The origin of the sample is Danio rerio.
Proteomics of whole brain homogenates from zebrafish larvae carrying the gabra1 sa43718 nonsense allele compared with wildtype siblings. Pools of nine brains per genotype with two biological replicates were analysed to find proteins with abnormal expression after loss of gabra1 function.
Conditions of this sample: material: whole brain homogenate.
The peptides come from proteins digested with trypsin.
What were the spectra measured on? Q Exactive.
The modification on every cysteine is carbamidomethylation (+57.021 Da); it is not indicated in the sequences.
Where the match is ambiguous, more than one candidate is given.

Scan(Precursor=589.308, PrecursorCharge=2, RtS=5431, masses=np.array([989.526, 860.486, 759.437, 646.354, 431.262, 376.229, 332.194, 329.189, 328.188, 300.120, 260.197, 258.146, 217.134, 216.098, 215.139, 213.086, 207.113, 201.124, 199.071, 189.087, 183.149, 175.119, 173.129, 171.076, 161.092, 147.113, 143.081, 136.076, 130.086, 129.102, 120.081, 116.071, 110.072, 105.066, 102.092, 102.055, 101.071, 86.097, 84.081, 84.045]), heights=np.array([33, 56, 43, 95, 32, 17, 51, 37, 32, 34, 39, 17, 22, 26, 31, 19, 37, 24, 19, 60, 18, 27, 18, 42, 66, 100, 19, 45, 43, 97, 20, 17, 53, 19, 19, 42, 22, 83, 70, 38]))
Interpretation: TSETLSQVGQK
Conf.: almost certain, 99%
Modified residues: none
Molecular formula: C48H84N14O20
Intensity explained: 71%
Cleavages seen: 7 of 10
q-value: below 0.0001
Protein match: Tumor protein D52 isoform X1 (tpd52, A0A8M2B6H9)
Observed mass: 1176.601 Da
Order taken from the database: T1-S2, S6-Q7, G9-Q10
Fragment annotation: y1+ = 147.113, y1-H2O+ = 129.102, y6+ = 646.354, immonium L/I = 86.097, immonium K-NH3 = 84.081, a2+ = 161.092, b2+ = 189.087, y8+ = 860.486, y3+ = 332.194, y7+ = 759.437, y1-NH3+ = 130.086, b2-H2O+ = 171.076, immonium E = 102.055, immonium E-H2O = 84.045, b3-H2O+ = 300.120, y9+ = 989.526, y4+ = 431.262, internal TL = 215.139, internal SQ = 216.098, internal LS = 201.124, immonium Q = 101.071, internal LS-CO = 173.129, y2-NH3+ = 258.146